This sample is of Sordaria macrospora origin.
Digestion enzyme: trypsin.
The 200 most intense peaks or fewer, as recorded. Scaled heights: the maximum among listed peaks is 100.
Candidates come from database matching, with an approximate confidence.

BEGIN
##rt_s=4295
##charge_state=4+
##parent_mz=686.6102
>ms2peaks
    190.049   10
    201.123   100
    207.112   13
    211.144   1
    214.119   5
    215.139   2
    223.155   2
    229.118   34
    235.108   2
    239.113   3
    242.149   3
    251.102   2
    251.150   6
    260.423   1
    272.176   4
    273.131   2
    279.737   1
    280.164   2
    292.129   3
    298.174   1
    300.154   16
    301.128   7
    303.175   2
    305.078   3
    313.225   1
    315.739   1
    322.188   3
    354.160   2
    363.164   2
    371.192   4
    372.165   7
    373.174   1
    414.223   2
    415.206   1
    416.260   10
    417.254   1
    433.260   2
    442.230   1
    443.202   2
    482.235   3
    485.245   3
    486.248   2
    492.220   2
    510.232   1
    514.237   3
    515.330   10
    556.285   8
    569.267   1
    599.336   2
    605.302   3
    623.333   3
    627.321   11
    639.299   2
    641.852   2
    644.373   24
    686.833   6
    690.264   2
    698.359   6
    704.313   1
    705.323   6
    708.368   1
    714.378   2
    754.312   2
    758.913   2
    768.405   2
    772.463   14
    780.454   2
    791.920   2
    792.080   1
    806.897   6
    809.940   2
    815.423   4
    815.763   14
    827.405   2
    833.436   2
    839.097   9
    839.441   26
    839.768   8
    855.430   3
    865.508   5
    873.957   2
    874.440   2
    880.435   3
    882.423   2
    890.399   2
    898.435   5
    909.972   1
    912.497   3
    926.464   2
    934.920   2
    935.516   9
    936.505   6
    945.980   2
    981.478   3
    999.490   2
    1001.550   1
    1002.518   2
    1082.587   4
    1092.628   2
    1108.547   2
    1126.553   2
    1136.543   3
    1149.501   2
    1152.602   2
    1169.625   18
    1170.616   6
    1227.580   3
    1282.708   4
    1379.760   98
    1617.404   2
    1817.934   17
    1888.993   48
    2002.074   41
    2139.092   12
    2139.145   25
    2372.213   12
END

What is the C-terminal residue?
R (arginine).

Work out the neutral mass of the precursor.
The calculation (m/z − 1.00728) × 4 returns 2742.412 Da.

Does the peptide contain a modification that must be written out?
Negative.

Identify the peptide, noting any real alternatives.
DLAAAYHLAAETHPLSFYKEVLQR (confidence 99%)

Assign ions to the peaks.
* 201.12 = a2
* 207.11 = int AY-28
* 211.14 = int PL
* 214.12 = int AAA
* 223.16 = int HL-28
* 229.12 = b2
* 235.11 = int AY
* 239.11 = int TH
* 242.15 = int LQ
* 251.15 = int HL
* 273.13 = int YH-28
* 280.16 = int PLS-18
* 298.17 = int PLS
* 300.15 = b3
* 301.13 = int YH
* 303.18 = y2
* 371.19 = b4
* 372.17 = int AYH
* 416.26 = y3
* 442.23 = b5
* 443.20 = int AAYH
* 485.25 = int AYHL
* 515.33 = y4
* 605.30 = b6
* 641.85 = y10^2+
* 644.37 = y5
* 758.91 = y12^2+
* 772.46 = y6
* 815.42 = y21^3+
* 839.10 = y22^3+
* 855.43 = b8
* 873.96 = y14^2+
* 926.46 = b9
* 935.52 = y7
* 1001.55 = y17^2+
* 1082.59 = y8
* 1108.55 = b11-18
* 1126.55 = b11
* 1152.60 = y9-17
* 1169.63 = y9
* 1227.58 = b12
* 1282.71 = y10
* 1379.76 = y11
* 1817.93 = y15
* 1888.99 = y16
* 2002.07 = y17
* 2139.15 = y18

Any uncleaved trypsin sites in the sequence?
Missed sites: 1, after K19.

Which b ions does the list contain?
b2, b3, b4, b5, b6, b8, b9, b11 and b12.